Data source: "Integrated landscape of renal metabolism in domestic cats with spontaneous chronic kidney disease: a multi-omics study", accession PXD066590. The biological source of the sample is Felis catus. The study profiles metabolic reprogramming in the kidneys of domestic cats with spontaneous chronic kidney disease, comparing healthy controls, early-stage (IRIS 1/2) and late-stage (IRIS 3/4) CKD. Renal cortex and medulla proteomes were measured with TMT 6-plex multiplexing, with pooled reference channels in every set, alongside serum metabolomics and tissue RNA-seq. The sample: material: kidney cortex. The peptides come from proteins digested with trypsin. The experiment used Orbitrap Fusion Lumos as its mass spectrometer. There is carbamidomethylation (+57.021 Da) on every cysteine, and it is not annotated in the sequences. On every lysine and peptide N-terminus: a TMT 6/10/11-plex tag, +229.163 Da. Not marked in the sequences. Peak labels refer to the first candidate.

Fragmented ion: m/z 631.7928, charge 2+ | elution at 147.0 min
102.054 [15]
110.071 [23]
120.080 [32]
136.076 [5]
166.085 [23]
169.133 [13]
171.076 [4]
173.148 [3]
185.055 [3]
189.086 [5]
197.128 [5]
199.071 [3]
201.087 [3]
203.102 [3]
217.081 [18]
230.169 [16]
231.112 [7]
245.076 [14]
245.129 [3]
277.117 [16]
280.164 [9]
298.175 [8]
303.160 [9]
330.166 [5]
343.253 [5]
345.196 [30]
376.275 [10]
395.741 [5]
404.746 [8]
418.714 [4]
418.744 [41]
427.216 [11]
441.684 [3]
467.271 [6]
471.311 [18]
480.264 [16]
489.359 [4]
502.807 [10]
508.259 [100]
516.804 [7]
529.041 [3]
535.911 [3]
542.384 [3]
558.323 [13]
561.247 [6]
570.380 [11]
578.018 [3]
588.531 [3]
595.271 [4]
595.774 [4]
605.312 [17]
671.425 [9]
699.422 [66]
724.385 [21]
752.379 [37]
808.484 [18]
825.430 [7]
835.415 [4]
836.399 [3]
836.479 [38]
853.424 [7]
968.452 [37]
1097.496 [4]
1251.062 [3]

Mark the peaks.
y1	166.085
b1	345.196
b2	508.259
b3	605.312
b4	752.379
b5	853.424
b6	968.452
b7	1097.496
y2-H2O	277.117
b5-H2O	835.415
a2	480.264
a4	724.385
a5	825.430
imm. E	102.054
imm. F	120.080
imm. Y	136.076
whole tag	230.169

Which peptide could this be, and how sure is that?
{"DYPFTDEF": "99%"}

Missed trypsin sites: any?
Zero.